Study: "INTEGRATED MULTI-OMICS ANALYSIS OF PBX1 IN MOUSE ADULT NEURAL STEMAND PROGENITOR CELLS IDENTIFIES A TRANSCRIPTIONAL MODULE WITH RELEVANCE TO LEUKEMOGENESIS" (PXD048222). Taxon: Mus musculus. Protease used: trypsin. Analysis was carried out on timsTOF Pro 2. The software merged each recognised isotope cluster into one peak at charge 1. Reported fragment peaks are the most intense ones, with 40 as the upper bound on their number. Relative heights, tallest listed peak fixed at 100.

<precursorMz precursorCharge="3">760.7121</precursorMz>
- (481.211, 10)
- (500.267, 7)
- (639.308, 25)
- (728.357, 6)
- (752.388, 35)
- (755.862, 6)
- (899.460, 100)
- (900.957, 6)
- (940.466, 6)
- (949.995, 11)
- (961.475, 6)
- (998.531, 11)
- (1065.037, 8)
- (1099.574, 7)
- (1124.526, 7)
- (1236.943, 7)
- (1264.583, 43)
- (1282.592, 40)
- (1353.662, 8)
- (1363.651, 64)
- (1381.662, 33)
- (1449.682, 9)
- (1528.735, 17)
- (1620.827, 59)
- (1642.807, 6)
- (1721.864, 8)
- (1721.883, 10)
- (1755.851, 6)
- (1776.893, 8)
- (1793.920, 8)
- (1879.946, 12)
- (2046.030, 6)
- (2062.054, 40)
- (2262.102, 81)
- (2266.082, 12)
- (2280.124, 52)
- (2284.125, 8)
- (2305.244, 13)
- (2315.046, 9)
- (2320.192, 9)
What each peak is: 899.460 is y7; 1363.651 is b13-H2O; 2280.124 is p; 1264.583 is b12-H2O; 1282.592 is b12; 2062.054 is y18; 752.388 is y6; 1381.662 is b13; 639.308 is y5; 1528.735 is b14; 998.531 is y8; 949.995 is y17++; 481.211 is b4; 1353.662 is a13; 1124.526 is b10; 1099.574 is y9; 755.862 is b14-H2O++; 1755.851 is b16
What it could be:
* AM[Oxidation]YVSDKLEAGTVFINTYNK (confidence 0.99)
PTMs: oxidation on M2 | Chemical formula: C102H158N24O33S | Explained intensity: 63% | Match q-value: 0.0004 | Source protein: Mitochondrial 10-formyltetrahydrofolate dehydrogenase (Aldh1l2, Q8K009) | Protein's organism: Mus musculus | Precursor neutral mass: 2279.114 Da